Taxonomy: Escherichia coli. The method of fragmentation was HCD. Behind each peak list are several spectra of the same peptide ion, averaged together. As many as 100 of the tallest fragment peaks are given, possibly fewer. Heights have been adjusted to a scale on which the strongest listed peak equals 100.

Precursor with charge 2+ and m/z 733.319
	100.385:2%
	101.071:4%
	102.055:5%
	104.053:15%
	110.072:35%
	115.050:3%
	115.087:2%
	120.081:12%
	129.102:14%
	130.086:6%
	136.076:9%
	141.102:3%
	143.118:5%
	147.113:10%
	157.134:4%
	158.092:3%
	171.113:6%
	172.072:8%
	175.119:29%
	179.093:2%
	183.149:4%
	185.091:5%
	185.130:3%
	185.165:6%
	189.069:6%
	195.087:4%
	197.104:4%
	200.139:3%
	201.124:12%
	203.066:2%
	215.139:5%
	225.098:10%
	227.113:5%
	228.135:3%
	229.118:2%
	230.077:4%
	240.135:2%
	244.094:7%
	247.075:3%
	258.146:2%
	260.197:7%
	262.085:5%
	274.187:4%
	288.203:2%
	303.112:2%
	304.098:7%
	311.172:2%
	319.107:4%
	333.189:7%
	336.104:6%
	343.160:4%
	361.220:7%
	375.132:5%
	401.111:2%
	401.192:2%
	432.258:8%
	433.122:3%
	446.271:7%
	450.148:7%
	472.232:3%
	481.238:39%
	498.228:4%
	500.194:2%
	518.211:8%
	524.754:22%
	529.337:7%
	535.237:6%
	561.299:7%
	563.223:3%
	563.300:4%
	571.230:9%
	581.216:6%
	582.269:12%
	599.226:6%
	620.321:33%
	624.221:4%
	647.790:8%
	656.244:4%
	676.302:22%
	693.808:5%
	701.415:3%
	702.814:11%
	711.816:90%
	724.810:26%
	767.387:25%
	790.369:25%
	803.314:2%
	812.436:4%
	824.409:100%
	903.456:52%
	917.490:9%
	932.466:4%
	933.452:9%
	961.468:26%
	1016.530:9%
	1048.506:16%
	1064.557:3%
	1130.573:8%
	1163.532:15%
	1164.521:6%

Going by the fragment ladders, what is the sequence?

The 2+ precursor at m/z 733.319 corresponds to a neutral mass of 1464.623 Da.

y series, C-terminal residue first, counted from water plus a proton (19.018):
y1 175.119: +156.101 = R
y2 274.187: +99.068 = V
y3 361.220: +87.033 = S
y4 432.258: +71.038 = A
y5 563.300: +131.042 = M
y6 620.321: +57.021 = G
y7 767.387: +147.066 = F
y8 824.409: +57.022 = G
y9 961.468: +137.059 = H
y10 1048.506: +87.038 = S
y11 1163.532: +115.026 = D
From the final y ion to the full peptide (MH+): 302.10 = a gap, left open

Take a proton (1.007) as the start and read the b series from the N-terminus:
b? 115.050: +114.043 = possibly N, or G + G
b? 172.072: +57.022 = G
b? 303.112: +131.040 = M

Sequence with mass gaps: <gap 114.043>GMDSHGFGMASVR.

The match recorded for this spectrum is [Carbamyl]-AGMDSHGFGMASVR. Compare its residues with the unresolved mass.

[Carbamyl]-A accounts for the 114.043 gap (calc. 114.043).
Whole peptide: calculated 1464.624 Da, measured 1464.623.

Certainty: very high, 99%
Marked peaks: immonium M at 104.05, immonium H at 110.07, b1 at 115.05, immonium F at 120.08, y1-NH3 at 158.09, b2 at 172.07, y1 at 175.12, int(GM) at 189.07, int(HG) at 195.09, int(SH-CO) at 197.10, int(DS) at 203.07, int(SH) at 225.10, int(ASV-H2O) at 240.14, int(MD) at 247.08, int(ASV) at 258.15, y2 at 274.19, b3 at 303.11, int(GMD) at 304.10, y3 at 361.22, y4 at 432.26, y9-H2O 2+ at 472.23, y9 2+ at 481.24, y10 2+ at 524.75, y5 at 563.30, y11 2+ at 582.27, y6 at 620.32, b6-H2O at 624.22, y12 2+ at 647.79, y13 2+ at 676.30, parent-NH3 2+ at 724.81, y7 at 767.39, y8 at 824.41, y9 at 961.47, y10 at 1048.51, y11 at 1163.53, y11 isotope at 1164.52